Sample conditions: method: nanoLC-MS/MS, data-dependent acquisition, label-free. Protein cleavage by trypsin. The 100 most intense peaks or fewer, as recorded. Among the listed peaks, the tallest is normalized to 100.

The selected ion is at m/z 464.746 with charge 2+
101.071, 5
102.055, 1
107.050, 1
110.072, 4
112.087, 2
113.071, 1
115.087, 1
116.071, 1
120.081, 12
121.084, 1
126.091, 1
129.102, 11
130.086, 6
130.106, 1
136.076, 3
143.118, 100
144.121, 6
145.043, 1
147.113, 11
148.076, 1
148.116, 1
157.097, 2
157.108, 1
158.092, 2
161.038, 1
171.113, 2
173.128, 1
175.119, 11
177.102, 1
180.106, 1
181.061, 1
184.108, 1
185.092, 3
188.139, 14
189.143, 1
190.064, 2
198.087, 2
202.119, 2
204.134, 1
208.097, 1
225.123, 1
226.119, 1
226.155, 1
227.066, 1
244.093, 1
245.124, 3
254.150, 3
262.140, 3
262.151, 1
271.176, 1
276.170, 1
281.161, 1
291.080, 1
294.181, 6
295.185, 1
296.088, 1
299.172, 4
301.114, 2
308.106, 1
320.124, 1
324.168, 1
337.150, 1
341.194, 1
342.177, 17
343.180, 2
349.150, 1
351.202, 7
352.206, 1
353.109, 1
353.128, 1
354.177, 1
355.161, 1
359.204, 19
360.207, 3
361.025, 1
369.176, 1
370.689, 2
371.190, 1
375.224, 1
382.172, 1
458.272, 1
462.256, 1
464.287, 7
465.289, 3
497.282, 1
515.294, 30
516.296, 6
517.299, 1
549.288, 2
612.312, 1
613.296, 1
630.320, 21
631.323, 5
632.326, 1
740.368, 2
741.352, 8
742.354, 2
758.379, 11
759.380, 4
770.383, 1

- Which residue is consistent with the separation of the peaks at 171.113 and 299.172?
  Spacing 128.059 -> glutamine (Q), residue mass 128.059.

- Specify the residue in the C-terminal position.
  R, that is, arginine.

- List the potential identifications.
  [+57.0215]-LQDGVPSR
Estimated probability: 90%

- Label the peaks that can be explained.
  101.071: imm. Q
112.087: imm. R-NH3
129.102: internal GV-CO
130.106: internal GV-CO M+1
143.118: a1
144.121: a1 M+1
157.097: internal GV
157.108: y1-H2O
158.092: y1-NH3
171.113: b1
175.119: y1
185.092: internal PS
244.093: internal QD
245.124: y2-NH3
254.150: internal GVP
262.151: y2
271.176: a2
281.161: b2-H2O
299.172: b2
301.114: internal QDG
341.194: y3-H2O
342.177: y3-NH3
343.180: y3-NH3 M+1
359.204: y3
360.207: y3 M+1
369.176: internal DGVP
370.689: y7-H2O^2
371.190: y7-H2O^2 M+1
458.272: y4
497.282: y5-H2O
515.294: y5
516.296: y5 M+1
517.299: y5 M+2
612.312: y6-H2O
613.296: y6-NH3
630.320: y6
631.323: y6 M+1
632.326: y6 M+2
740.368: y7-H2O
741.352: y7-NH3
742.354: y7-NH3 M+1
758.379: y7
759.380: y7 M+1

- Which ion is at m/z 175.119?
  m/z: 175.119 | Ion: y1 | Description: the last residue (R), charge 1+

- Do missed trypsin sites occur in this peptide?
  No missed cleavages.

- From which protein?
  Ig-like domain-containing protein (ENSRNOG00000068268, M0R628), residues 69 to 76 (shared; other genes: 7).

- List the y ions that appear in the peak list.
  y1, y2, y3, y4, y5, y6 and y7.